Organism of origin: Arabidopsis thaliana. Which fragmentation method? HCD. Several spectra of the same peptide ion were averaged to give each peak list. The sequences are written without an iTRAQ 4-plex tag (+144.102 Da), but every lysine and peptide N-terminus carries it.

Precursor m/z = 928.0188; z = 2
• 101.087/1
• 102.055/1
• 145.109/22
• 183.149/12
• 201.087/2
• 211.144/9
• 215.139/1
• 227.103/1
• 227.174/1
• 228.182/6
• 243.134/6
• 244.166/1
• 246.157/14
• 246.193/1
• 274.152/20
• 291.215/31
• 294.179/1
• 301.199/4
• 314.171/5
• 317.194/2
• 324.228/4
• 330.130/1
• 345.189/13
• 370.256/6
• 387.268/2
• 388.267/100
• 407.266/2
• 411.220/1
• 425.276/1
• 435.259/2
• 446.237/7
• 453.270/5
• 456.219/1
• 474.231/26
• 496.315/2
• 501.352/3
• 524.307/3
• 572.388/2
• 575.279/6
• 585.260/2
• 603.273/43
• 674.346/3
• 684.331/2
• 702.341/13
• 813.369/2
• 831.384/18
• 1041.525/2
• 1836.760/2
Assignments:
* 291.22 = y1 +K
* 388.27 = y2 +P
* 501.35 = y3 +L
* 572.39 = y4 +A
* 274.15 = b1 +E
* 345.19 = b2 +A
* 474.23 = b3 +E
* 603.27 = b4 +E
* 702.34 = b5 +V
* 831.38 = b6 +E
* 1041.53 = b8 +PI
* 370.26 = y2-18
* 456.22 = b3-18
* 585.26 = b4-18
* 684.33 = b5-18
* 813.37 = b6-18
* 246.16 = a1
* 317.19 = a2
* 446.24 = a3
* 575.28 = a4
* 674.35 = a5
* 183.15 = internal PI-28
* 201.09 = internal AE
* 211.14 = internal PI
* 215.14 = internal LE-28
* 227.10 = internal EP
* 227.17 = internal IL
* 243.13 = internal LE
* 314.17 = internal LEA
* 324.23 = internal PIL
* 330.13 = internal AEE
* 411.22 = internal EALP
* 453.27 = internal EPIL
* 524.31 = internal PILEA
* 102.06 = E immonium
* 145.11 = cleaved tag
Best hit: EAEEVEPILEALPK
Assignment confidence: 99%
Also possible: none found
Mods: only the fixed ones
Elemental formula: C78[13C]6H139N17[15N]2O27
Calculated mass: 1854.0230 Da
Intensity explained: 94%
Backbone bonds with an ion: 11 of 13
Taxon: Arabidopsis thaliana
Order not shown by the fragments: P7-I8, L9-E10